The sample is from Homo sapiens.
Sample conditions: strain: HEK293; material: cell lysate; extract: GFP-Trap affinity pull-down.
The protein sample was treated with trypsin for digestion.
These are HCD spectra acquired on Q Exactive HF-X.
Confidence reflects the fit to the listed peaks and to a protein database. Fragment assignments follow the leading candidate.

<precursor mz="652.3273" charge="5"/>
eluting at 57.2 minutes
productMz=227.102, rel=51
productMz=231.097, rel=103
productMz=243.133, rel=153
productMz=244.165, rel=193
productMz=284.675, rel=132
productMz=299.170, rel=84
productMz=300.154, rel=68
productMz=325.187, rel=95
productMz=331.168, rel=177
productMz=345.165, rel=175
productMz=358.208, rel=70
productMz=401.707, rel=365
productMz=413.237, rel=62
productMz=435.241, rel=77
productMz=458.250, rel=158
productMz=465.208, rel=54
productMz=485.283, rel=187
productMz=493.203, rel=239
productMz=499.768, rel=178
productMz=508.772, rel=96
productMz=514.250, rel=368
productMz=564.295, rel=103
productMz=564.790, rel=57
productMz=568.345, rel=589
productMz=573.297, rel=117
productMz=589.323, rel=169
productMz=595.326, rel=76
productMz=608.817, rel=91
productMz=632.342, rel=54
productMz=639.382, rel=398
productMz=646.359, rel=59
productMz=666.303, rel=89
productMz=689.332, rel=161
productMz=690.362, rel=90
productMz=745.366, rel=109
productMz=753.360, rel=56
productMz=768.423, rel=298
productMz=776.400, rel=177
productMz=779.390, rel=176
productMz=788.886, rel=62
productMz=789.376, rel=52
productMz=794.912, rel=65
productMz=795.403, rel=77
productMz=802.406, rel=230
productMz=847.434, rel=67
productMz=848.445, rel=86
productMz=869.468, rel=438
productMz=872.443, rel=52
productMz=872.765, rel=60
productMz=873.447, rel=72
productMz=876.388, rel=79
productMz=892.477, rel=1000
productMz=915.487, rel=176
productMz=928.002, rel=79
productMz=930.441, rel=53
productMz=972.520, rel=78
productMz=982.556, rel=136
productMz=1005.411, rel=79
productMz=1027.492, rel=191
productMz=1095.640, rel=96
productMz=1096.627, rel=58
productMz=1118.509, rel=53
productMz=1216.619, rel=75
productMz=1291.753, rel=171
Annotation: {"689.332": "y5", "930.441": "y8 +PGS", "1027.492": "y9 +P", "514.250": "y9²⁺", "872.443": "y24³⁺", "243.133": "b2 +LE"}
Call: LEEALSPEVLELRNESGGHAVPPGSETHFR, 0.60
Likely co-fragmented peptide: VAPEEHPVLLTEAPLNPK (3+), giving y2 244.165, y3 358.208, y5 568.345, y6 639.382, y7 768.423, y8 869.468, y9 982.556, y10 1095.640, y12 1291.753